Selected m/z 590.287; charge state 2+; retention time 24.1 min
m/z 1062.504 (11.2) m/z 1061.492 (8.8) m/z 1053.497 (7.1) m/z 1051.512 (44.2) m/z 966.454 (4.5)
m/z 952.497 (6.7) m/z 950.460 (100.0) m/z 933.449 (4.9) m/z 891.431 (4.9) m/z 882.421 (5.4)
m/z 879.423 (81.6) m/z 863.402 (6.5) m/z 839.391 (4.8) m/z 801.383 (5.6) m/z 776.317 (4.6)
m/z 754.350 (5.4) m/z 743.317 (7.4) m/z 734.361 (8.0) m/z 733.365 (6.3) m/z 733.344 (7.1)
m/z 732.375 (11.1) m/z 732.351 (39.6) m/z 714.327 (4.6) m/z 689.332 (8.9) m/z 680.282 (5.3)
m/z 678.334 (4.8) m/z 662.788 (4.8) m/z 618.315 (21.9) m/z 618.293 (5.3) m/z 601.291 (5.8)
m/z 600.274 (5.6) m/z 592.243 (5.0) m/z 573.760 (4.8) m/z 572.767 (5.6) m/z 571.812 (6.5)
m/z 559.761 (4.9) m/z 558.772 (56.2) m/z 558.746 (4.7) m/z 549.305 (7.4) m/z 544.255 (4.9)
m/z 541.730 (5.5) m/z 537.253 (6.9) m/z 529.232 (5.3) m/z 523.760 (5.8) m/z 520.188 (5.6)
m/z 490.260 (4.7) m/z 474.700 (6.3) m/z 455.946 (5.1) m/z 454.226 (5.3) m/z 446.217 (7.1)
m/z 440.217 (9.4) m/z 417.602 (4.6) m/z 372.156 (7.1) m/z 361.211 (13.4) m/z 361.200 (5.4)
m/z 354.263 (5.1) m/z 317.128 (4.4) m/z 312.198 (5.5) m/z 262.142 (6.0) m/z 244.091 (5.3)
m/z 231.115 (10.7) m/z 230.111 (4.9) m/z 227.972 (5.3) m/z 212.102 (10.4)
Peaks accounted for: 262.142 y2 +DK | 361.211 y3 +V | 618.315 y5 +EQ | 732.351 y6 +N | 879.423 y7 +F | 440.217 y7^2 | 950.460 y8 +A | 1051.512 y9 +T | 230.111 b2 +[Carbamidomethyl]-AT | 601.291 y5-17 | 933.449 y8-17 | 212.102 b2-18 | 544.255 b5-18 | 372.156 NEQ internal
Proposed sequence: [Carbamidomethyl]-ATAFNEQVDK
Confidence in the match: 85%
Competing matches: none
Neutral mass: 1178.559 Da

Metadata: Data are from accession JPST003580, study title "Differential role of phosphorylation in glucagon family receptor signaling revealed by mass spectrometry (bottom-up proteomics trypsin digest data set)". Sample origin: Homo sapiens. Protease: trypsin.